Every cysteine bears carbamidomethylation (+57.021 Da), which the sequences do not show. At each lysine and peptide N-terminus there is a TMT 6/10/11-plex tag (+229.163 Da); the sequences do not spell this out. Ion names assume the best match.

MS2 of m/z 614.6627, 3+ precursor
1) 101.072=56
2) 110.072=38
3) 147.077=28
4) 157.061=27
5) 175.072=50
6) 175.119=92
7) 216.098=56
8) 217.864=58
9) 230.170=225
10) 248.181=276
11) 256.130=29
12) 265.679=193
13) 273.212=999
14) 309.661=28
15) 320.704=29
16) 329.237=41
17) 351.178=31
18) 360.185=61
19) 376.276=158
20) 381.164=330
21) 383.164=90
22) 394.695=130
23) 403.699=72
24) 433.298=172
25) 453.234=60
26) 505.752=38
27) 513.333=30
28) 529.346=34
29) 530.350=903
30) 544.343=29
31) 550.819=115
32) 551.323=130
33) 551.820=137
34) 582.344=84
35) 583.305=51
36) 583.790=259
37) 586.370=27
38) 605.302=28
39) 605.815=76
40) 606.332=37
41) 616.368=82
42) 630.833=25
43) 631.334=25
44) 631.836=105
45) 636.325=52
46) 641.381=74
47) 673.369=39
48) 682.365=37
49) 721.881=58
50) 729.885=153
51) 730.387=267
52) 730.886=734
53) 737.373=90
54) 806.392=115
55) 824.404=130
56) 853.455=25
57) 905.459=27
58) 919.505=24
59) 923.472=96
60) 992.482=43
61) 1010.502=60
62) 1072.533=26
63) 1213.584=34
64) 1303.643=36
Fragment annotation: {"101.072": "imm Q", "147.077": "int. SS-CO", "157.061": "int. SS-H2O", "175.072": "int. SS", "216.098": "int. SQ", "230.170": "intact tag", "265.679": "y3++", "273.212": "a1", "376.276": "y1", "433.298": "y2", "530.350": "y3", "636.325": "b4", "641.381": "y4-NH3", "673.369": "b5-CH4SO", "737.373": "b5", "806.392": "b6-H2O", "824.404": "b6", "905.459": "b7-H2O", "919.505": "y7", "923.472": "b7", "1010.502": "b8"}
Candidate sequences:
* AM[+15.9949]STTSVSSSQPGK (confidence 99%)
Chemical formula: C70[13C]8H134N18[15N]2O28S
Calculated monoisotopic mass: 1840.9606 Da
Mass error: +3.1 ppm
Share of listed intensity explained: 47%
Backbone bonds with an ion: 8 of 13
Source protein: Drebrin-like protein (Dbnl, Q9JHL4)
Protein positions: 275-288
Taxon: Rattus norvegicus
Measured neutral mass: 1840.966 Da
Order not shown by the fragments: A1-T4, S9-Q11

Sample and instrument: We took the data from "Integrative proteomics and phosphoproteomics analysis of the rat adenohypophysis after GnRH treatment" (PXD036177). Species of origin: Rattus norvegicus. Experimental condition: material: adenohypophysis; multiplexed conditions: negative control and GnRH (gonadorelin) treated. The protease used was trypsin. The spectra come from Q Exactive HF, and fragmentation was by HCD.